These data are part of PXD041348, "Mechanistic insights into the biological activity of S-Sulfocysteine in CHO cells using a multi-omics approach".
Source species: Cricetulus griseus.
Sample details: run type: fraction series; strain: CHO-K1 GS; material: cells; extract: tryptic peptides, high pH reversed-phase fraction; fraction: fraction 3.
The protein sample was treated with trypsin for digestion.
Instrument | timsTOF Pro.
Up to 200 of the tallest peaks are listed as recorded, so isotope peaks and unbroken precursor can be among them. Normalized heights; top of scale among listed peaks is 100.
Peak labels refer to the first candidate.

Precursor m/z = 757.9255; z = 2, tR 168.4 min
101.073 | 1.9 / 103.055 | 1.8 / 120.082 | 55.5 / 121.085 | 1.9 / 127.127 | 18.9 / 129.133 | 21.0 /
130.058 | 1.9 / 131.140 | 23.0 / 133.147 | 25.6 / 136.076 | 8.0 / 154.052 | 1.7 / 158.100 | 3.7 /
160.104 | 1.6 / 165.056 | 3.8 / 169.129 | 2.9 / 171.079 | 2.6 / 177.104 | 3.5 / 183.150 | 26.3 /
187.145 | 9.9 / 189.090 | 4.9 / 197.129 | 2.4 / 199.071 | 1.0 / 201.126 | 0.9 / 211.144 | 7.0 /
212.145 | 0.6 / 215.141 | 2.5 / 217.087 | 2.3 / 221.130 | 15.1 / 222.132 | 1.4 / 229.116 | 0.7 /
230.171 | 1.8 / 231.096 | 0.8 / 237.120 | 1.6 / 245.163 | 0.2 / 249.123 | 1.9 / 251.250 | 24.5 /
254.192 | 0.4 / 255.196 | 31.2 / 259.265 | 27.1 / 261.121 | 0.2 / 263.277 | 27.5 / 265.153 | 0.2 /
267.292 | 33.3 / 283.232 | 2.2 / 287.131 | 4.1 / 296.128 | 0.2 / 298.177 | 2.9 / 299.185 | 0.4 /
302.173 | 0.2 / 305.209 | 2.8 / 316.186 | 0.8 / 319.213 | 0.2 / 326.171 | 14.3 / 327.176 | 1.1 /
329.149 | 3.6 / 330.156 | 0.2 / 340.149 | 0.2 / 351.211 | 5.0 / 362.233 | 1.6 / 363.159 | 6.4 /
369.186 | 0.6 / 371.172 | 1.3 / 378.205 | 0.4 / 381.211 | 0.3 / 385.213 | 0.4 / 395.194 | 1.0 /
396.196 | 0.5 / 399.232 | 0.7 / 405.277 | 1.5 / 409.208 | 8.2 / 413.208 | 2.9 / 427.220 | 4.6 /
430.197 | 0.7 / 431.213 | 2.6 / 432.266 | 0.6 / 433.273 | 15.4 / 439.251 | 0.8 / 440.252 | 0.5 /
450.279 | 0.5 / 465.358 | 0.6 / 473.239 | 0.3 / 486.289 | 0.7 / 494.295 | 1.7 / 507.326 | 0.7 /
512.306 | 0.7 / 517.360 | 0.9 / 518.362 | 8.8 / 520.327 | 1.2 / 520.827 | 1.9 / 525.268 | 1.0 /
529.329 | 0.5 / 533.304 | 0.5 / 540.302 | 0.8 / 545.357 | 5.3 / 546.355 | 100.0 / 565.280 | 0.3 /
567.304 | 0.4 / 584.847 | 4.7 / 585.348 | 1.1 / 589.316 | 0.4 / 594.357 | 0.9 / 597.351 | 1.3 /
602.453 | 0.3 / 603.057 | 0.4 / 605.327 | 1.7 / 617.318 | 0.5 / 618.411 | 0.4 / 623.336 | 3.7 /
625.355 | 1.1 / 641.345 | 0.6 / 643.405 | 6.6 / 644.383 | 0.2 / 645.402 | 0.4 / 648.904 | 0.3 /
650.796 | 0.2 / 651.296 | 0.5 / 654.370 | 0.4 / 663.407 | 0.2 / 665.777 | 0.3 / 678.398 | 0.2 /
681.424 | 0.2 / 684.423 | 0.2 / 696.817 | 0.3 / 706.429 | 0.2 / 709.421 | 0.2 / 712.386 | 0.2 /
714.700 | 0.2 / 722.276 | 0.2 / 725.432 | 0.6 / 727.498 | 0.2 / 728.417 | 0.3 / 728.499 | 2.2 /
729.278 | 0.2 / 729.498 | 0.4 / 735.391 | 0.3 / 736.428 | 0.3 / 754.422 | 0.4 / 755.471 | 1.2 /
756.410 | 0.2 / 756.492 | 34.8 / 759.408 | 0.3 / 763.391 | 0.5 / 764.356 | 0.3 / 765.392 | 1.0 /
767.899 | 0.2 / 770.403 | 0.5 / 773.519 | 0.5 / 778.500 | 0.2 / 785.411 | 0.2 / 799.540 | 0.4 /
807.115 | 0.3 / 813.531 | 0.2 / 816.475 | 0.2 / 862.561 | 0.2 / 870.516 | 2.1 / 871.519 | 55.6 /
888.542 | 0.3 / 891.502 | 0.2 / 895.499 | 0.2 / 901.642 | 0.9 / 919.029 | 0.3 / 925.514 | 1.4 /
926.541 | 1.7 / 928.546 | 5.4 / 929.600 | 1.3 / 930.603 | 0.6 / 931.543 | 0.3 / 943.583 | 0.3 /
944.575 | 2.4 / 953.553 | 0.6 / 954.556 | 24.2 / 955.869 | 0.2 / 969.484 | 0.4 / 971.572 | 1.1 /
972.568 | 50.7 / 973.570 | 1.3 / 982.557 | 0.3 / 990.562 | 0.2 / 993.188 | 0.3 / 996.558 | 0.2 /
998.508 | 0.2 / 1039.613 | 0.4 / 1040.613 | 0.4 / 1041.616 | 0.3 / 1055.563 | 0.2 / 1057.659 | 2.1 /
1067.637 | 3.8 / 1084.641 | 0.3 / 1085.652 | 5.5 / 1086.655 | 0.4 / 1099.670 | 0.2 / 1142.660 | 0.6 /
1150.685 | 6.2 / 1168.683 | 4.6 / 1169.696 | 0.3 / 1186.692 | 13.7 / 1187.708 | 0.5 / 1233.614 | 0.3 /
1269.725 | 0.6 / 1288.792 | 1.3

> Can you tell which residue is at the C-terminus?
Residue: tyrosine (Y).

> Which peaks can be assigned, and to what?
120.082 → imm(F)
121.085 → imm(F) M+1
127.127 → reporter ion
129.133 → reporter ion
131.140 → reporter ion
133.147 → reporter ion
136.076 → imm(Y)
183.150 → int LP-CO
211.144 → int LP
212.145 → int LP M+1
221.130 → int TF-CO
222.132 → int TF-CO M+1
229.116 → int LD
249.123 → int TF
298.177 → int TIT-H2O
316.186 → int TIT
326.171 → int PLD
327.176 → int PLD M+1
329.149 → y(2)
362.233 → b(1)
405.277 → a(2)
427.220 → int PLDT
430.197 → y(3)
431.213 → int DTIT
433.273 → b(2)
439.251 → int LPLD
440.252 → int LPLD M+1
518.362 → a(3)
525.268 → y(4)-H2O
540.302 → int PLDTI
546.355 → b(3)
641.345 → int PLDTIT
643.405 → b(4)
871.519 → b(6)
944.575 → a(7)
954.556 → b(7)-H2O
969.484 → y(8)
972.568 → b(7)
973.570 → b(7) M+1
1057.659 → a(8)
1067.637 → b(8)-H2O
1085.652 → b(8)
1086.655 → b(8) M+1
1168.683 → b(9)-H2O
1169.696 → b(9)-H2O M+1
1186.692 → b(9)

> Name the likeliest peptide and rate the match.
(tmtpro)-GALPLDTITFY, probability 99%

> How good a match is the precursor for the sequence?
The theoretical value, m/z 757.9249, yields a relative error of +0.8 ppm.

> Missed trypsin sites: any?
None present.